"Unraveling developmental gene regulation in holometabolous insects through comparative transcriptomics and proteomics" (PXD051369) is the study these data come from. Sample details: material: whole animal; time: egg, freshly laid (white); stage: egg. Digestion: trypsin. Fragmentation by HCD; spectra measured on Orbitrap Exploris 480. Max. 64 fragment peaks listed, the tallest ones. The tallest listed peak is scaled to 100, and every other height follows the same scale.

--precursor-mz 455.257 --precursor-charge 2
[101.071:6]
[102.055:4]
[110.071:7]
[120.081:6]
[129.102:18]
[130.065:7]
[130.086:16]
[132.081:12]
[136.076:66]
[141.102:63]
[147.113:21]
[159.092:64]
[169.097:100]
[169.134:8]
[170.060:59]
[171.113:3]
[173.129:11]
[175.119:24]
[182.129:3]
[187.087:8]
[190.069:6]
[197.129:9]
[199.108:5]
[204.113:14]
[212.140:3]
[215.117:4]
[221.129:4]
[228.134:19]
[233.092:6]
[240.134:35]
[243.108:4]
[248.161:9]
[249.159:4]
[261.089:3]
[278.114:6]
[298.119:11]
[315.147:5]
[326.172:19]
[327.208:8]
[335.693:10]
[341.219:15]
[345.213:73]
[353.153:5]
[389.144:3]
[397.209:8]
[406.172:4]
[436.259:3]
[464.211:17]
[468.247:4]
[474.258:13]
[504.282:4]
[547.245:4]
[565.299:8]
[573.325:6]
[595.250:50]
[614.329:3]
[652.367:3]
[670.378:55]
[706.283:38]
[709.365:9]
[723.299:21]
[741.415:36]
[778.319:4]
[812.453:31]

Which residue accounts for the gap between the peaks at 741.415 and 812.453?
The gap equals 71.038 and corresponds to alanine (A), which has a residue mass of 71.037.

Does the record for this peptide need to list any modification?
No, nothing to report.

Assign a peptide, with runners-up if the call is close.
PAAPVEPTK (0.99)

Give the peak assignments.
169.097 [b2], 345.213 [y3], 141.102 [a2], 670.378 [y6], 741.415 [y7], 240.134 [b3], 812.453 [y8], 147.113 [y1], 326.172 [PVE internal], 129.102 [y1-H2O], 130.086 [y1-NH3], 474.258 [y4], 335.693 [y6^2+], 197.129 [PV internal], 248.161 [y2], 397.209 [APVE internal], 169.134 [PV-CO internal], 565.299 [b6], 573.325 [y5], 199.108 [PT internal], 102.055 [imm(E)], 171.113 [PT-CO internal], 652.367 [y6-H2O], 436.259 [b5], 212.140 [a3]

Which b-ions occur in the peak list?
b2, b3, b5 and b6.

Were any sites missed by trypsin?
None were missed.

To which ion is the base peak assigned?
m/z 169.097 is b2: the first 2 residues (PA), charge 1+.